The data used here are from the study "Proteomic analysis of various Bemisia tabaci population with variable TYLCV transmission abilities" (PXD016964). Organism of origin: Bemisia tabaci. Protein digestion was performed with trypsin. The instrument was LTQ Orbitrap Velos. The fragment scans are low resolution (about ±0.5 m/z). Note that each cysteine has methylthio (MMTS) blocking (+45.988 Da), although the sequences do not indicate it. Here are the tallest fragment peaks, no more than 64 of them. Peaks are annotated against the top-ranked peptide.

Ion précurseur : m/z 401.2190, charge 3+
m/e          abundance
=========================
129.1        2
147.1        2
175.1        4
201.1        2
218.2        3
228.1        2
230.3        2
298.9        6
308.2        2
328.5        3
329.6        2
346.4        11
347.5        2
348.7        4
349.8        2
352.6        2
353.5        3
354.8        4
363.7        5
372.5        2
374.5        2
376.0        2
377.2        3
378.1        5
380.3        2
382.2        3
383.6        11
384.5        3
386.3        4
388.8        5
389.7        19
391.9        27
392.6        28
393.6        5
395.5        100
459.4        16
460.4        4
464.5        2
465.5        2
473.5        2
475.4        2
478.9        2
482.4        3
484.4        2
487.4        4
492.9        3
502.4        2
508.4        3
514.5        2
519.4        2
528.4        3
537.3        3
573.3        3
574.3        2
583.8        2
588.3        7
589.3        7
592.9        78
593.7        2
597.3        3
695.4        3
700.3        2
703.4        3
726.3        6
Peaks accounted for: 147.1: y1+; 218.2: y2+; 346.4: y3+; 395.5: prec-H2O+++; 459.4: y4+; 460.4: y4+ M+1; 588.3: y5+; 703.4: y6+
Assignment: QKLEDEIQAK
Certainty: firm, 99%
PTMs: none
Elemental formula: C51H88N14O19
Calculated mass: 1200.6350 Da
Backbone bonds with an ion: 6 of 9
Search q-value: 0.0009
From protein: Moesin/ezrin/radixin homolog 1 (BEMITA_LOCUS6657, A0A9P0CD38)
Protein positions: 410-419
Species: Bemisia tabaci
Residues the ladder does not order: Q1-E4